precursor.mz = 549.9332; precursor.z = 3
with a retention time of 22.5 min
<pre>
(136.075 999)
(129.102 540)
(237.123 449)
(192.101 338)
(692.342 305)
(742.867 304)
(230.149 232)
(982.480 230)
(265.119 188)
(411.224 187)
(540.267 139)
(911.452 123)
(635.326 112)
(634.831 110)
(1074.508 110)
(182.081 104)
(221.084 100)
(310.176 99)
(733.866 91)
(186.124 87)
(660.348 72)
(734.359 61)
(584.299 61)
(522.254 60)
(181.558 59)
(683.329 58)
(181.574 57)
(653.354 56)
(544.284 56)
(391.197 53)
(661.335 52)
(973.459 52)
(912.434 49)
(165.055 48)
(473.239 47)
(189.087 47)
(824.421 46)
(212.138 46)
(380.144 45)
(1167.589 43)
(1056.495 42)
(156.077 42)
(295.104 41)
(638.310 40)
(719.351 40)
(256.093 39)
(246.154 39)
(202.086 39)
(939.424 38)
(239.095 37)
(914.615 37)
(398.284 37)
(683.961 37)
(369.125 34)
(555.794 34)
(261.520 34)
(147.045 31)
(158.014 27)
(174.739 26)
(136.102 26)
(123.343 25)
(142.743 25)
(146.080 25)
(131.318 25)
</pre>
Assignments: 136.08 is imm Y, 182.08 is y(1), 186.12 is GK internal, 212.14 is TK-H2O internal, 230.15 is TK internal, 237.12 is a(2), 265.12 is b(2), 310.18 is y(2), 380.14 is b(3), 411.22 is y(3), 522.25 is y(4)-H2O, 540.27 is y(4), 555.79 is y(10)²⁺, 584.30 is y(11)²⁺, 634.83 is y(12)²⁺, 653.35 is y(5), 683.33 is y(13)-H2O²⁺, 692.34 is y(13)²⁺, 733.87 is b(14)²⁺, 734.36 is y(14)-NH3²⁺, 742.87 is y(14)²⁺, 824.42 is y(7), 911.45 is y(8), 982.48 is y(9), 1167.59 is y(11)
Best candidate: YTDTGKASGNLETKY
Confidence: secure, 99%
Monoisotopic mass: 1646.7788 Da
Error: -0.6 ppm
Protein match: Non-selective voltage-gated ion channel VDAC3 (VDAC3, Q9Y277)
Protein's organism: Homo sapiens
Cleavage: one end was not made by the enzyme

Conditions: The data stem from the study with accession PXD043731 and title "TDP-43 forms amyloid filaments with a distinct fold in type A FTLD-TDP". The sample was obtained from Homo sapiens. Proteolytic enzyme: chymotrypsin. Measured on Orbitrap Eclipse (HCD).